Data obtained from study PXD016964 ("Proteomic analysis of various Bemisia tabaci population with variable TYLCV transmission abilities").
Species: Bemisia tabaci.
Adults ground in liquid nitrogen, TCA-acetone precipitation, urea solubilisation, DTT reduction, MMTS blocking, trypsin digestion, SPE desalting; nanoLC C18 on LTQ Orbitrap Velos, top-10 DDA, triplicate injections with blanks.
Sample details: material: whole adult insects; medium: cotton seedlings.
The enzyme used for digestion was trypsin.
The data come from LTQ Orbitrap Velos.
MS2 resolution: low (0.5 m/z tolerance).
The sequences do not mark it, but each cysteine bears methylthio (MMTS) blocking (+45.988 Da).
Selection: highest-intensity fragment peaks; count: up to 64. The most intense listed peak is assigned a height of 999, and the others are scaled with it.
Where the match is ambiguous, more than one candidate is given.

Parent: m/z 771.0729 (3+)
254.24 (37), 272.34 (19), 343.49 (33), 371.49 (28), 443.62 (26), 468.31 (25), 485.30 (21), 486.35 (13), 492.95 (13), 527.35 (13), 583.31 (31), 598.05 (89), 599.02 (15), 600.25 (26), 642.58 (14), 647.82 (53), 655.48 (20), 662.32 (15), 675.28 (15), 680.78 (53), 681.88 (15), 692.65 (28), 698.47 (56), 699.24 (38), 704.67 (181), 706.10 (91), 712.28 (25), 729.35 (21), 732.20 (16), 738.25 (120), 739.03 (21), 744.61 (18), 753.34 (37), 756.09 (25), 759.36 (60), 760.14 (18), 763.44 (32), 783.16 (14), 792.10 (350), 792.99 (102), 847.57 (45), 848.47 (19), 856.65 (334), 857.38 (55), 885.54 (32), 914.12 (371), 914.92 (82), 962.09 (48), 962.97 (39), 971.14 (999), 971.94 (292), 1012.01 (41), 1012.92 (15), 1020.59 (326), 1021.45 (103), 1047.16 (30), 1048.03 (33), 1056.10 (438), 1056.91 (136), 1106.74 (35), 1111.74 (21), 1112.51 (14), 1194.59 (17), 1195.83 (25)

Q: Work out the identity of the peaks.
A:
y18++ 971.14
y20++ 1056.10
y17++ 914.12
y15++ 792.10
y16++ 856.65
y19++ 1020.59
y20+++ or b14-H2O++ 704.67
y21+++ 738.25
y13++ 706.10
y11++ 598.05
b3-H2O 254.24
y21++ 1106.74
y8 885.54
y14++ 763.44
b6-NH3 583.31
b6 600.25
b7-NH3 712.28
b5-NH3 468.31
b7 729.35
b5 485.30
y6 655.48

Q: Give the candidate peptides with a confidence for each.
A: VTAVNDEGDSEPLVTEKPIVAK
ID confidence: 0.99